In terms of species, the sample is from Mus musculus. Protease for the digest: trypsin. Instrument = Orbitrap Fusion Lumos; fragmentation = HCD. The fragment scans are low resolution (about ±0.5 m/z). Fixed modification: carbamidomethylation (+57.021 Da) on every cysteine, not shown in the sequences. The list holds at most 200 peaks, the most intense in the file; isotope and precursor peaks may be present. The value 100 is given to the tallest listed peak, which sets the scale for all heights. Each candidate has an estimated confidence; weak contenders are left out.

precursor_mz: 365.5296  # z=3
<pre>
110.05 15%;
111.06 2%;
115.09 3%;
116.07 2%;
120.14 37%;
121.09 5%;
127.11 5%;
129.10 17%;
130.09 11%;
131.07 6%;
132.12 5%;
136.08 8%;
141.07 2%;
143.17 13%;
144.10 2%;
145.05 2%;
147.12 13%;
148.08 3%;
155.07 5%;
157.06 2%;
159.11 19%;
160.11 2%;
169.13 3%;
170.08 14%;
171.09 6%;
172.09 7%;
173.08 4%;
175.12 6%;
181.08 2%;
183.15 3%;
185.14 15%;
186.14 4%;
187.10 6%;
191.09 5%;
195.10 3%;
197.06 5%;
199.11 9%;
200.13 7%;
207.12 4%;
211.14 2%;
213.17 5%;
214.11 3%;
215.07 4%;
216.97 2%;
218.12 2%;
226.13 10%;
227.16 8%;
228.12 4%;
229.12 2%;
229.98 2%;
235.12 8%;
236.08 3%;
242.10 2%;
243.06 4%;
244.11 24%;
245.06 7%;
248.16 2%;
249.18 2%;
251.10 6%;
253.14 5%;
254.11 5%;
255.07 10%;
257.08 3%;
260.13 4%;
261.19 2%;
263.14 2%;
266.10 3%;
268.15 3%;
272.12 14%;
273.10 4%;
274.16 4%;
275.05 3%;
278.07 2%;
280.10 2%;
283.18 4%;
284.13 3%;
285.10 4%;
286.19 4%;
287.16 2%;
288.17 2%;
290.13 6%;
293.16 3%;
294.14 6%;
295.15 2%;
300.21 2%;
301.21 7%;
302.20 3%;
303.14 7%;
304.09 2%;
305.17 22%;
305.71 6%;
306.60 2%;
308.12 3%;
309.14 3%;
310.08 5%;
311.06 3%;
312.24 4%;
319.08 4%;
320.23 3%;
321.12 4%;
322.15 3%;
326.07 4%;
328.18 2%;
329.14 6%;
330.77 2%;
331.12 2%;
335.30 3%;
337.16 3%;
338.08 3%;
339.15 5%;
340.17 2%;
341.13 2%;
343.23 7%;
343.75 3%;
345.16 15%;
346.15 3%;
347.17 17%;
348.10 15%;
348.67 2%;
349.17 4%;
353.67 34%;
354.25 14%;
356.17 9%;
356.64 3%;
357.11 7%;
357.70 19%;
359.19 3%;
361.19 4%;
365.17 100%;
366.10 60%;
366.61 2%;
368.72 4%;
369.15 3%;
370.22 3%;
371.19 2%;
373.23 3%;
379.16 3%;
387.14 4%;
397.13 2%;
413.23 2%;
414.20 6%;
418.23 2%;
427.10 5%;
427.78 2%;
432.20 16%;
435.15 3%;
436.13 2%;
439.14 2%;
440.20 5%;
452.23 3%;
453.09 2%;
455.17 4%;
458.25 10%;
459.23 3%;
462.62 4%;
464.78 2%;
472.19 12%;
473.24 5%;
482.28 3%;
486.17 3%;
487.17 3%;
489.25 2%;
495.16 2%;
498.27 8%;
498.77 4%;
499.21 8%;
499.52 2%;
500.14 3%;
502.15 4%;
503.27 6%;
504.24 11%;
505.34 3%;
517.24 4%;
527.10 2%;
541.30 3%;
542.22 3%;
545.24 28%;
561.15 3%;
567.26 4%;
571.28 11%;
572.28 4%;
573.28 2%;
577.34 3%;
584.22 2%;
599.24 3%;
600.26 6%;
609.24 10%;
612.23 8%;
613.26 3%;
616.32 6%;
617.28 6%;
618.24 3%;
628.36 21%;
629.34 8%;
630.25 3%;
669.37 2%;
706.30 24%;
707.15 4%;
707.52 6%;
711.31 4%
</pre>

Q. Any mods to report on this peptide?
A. No modification to report.

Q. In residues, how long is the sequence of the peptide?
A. 10 amino acid residues.

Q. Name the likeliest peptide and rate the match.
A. VAAFPHEAPR
Confidence: almost certain

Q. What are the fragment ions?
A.
175.12  y1
272.12  y2
343.23  y3
472.19  y4
609.24  y5
305.17  y5^2
706.30  y6
353.67  y6^2
498.27  y9^2
242.10  b3
486.17  b5
244.11  b5^2
312.24  b6^2
143.17  a2
110.05  H immonium
120.14  F immonium
473.24  y4+i
707.15  y6+i

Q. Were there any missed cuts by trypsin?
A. Missed sites: 0.